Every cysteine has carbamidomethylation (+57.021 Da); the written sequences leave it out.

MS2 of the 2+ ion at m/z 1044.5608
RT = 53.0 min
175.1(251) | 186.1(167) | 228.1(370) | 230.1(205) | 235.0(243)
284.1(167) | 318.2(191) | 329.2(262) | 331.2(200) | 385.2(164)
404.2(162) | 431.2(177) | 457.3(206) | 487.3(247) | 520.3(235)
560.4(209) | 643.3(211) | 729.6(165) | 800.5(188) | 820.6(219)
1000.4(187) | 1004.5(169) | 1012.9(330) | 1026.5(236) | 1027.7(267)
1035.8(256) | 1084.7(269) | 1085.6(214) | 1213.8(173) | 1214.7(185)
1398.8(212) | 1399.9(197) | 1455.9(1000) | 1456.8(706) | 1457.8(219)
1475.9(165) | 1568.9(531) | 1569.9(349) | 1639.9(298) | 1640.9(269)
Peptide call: M[Oxidation]STLALGGQEGNLALEALKR
Assignment confidence: 99%
Mods: oxidation on M1
Formula: C88H154N26O30S
Precursor error: +1.2 ppm
Matched intensity: 65%
Bond coverage: 12 of 19
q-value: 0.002
Species: Trypanosoma brucei
Precursor neutral mass: 2087.107 Da
Order not fixed by the main ion series: M1-S2, T3-L4, G8-Q9, N12-L13, L15-E16, A17-K19
Identified fragments:
y(1)	175.1
b(2)	235.0
b(3)-H2O	318.2
b(4)-H2O	431.2
y(4)	487.3
b(5)	520.3
y(6)	729.6
y(7)	800.5
y(16)++	820.6
b(10)	1004.5
y(9)	1027.7
precursor-H2O++	1035.8
y(10)	1084.7
y(10) iso1	1085.6
y(11)	1213.8
y(13)	1398.8
y(13) iso1	1399.9
y(14)	1455.9
y(14) iso1	1456.8
y(15)	1568.9
y(15) iso1	1569.9
y(16)	1639.9
y(16) iso1	1640.9

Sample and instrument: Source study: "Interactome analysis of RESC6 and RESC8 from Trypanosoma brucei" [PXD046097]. Species: Trypanosoma brucei. Sample details: strain: procyclic form 29-13; material: mitochondrial extract; extract: streptavidin pulldown of biotinylated proteins; genotype: RESC6-TurboID, RESC14 RNAi. For digestion, trypsin was used. MS2 spectra: HCD, acquired on Orbitrap Fusion Lumos. MS2 resolution: low (0.5 m/z tolerance).